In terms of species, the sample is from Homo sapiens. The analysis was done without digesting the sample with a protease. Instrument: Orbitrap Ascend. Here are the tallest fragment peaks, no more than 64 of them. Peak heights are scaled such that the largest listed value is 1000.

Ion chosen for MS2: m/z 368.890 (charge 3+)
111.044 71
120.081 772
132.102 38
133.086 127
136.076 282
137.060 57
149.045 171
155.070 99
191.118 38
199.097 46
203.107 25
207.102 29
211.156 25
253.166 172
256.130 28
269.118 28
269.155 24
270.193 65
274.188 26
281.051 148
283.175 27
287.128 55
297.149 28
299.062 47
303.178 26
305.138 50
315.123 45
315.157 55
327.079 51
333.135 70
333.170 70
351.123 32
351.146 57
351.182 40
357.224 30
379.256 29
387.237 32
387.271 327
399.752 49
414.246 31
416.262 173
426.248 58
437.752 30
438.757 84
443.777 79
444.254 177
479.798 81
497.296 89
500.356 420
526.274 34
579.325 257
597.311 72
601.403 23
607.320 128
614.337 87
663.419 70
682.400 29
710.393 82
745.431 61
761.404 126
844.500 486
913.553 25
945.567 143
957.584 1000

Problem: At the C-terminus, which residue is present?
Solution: L/I (leucine or isoleucine).

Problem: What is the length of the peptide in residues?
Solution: Residue count: 9.

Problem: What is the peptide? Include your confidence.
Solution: FAERTRLVL [high, 99%]

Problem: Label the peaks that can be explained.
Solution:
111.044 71 unknown
120.081 772 immonium F
132.102 38 y1
133.086 127 unknown
136.076 282 unknown
137.060 57 unknown
149.045 171 unknown
155.070 99 unknown
191.118 38 a2
199.097 46 unknown
203.107 25 unknown
207.102 29 unknown
211.156 25 unknown
253.166 172 unknown
256.130 28 unknown
269.118 28 unknown
269.155 24 unknown
270.193 65 unknown
274.188 26 unknown
281.051 148 unknown
283.175 27 unknown
287.128 55 unknown
297.149 28 unknown
299.062 47 unknown
303.178 26 unknown
305.138 50 unknown
315.123 45 unknown
315.157 55 unknown
327.079 51 unknown
333.135 70 unknown
333.170 70 unknown
351.123 32 unknown
351.146 57 unknown
351.182 40 unknown
357.224 30 unknown
379.256 29 y6++
387.237 32 unknown
387.271 327 unknown
399.752 49 unknown
414.246 31 unknown
416.262 173 unknown
426.248 58 unknown
437.752 30 b7++
438.757 84 unknown
443.777 79 y7++
444.254 177 unknown
479.798 81 unknown
497.296 89 unknown
500.356 420 y4
526.274 34 unknown
579.325 257 unknown
597.311 72 unknown
601.403 23 y5
607.320 128 unknown
614.337 87 unknown
663.419 70 unknown
682.400 29 unknown
710.393 82 unknown
745.431 61 unknown
761.404 126 b6
844.500 486 unknown
913.553 25 unknown
945.567 143 unknown
957.584 1000 y8
Likely also present: IRSSYIRVL/3 at m/z 369.56, with b2 at 270.19 | b3 at 357.22 | y3 at 387.27 | b4 at 444.25 | b5 at 607.32 | y5 at 663.42